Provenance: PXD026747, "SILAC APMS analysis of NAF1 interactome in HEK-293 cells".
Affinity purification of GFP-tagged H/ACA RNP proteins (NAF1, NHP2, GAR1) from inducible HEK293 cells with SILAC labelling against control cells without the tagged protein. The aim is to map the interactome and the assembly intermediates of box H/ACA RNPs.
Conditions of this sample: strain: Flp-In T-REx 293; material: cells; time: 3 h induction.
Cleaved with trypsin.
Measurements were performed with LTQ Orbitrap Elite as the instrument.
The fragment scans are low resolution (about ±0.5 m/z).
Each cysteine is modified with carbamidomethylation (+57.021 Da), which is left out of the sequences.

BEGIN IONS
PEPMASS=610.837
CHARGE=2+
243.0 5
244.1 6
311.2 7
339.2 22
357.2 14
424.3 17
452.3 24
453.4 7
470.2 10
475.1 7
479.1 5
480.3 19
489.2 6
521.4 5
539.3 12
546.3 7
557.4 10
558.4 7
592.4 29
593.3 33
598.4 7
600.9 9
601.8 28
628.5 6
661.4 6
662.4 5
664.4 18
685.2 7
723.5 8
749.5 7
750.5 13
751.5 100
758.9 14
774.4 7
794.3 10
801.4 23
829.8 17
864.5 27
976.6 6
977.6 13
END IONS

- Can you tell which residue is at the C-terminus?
  K, lysine.

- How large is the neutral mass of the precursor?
  Result 1219.659 Da; calc: (m/z − 1.00728) × 2.

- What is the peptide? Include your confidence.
  ENLISALEEAK[+4.0251] [firm]

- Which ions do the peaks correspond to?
  244.1 b2, 339.2 b3-H2O, 357.2 b3, 452.3 b4-H2O, 470.2 b4, 480.3 y4, 539.3 b5-H2O, 546.3 y10++, 557.4 b5, 593.3 y5, 601.8 prec-H2O++, 628.5 b6, 664.4 y6, 723.5 b7-H2O, 751.5 y7, 864.5 y8, 977.6 y9

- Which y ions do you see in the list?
  y4, y5, y6, y7, y8, y9 and y10.

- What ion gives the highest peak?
  m/z: 751.5 | Ion: y7 | Description: the last 7 residues (SALEEAK), charge 1+

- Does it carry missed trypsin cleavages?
  The peptide contains none.

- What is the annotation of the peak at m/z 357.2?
  At m/z 357.2: b3, corresponding to the first 3 residues (ENL), charge 1+.